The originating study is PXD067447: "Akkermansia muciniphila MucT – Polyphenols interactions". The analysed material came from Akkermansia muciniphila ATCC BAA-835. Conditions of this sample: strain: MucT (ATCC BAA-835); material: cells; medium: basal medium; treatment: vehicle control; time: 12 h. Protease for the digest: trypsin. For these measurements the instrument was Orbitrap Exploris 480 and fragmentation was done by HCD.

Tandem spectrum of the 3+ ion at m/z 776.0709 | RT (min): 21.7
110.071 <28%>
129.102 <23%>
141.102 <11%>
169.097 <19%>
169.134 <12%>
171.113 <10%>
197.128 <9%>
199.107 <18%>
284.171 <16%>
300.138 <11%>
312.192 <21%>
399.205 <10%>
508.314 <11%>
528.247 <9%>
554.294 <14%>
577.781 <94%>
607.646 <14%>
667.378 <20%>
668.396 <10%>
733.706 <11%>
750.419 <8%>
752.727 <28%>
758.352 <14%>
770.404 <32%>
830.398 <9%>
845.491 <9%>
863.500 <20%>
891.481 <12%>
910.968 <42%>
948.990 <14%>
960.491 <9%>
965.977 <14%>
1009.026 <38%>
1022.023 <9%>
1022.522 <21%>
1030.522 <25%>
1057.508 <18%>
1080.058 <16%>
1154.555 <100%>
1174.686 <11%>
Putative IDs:
1) APVYDKDREGHYNLISALHK	60%
2) another sequence or form	40%
Measured neutral mass: 2325.191 Da
Peak assignments: precursor-NH3+++ (770.404), H immonium (110.071), y1-H2O (129.102), b18++ iso1 (1022.522), b2 (169.097), b9-NH3 (1057.508), y2 (284.171), a2 (141.102), y6 (668.396), b5-H2O (528.247), b18++ (1022.023)
Likely also present: TPLPVPEAQKIPPAQQQESGGR [z=3] - b2 (199.107), b3 (312.192), b5 (508.314), y11 (1154.555), b11 (1174.686)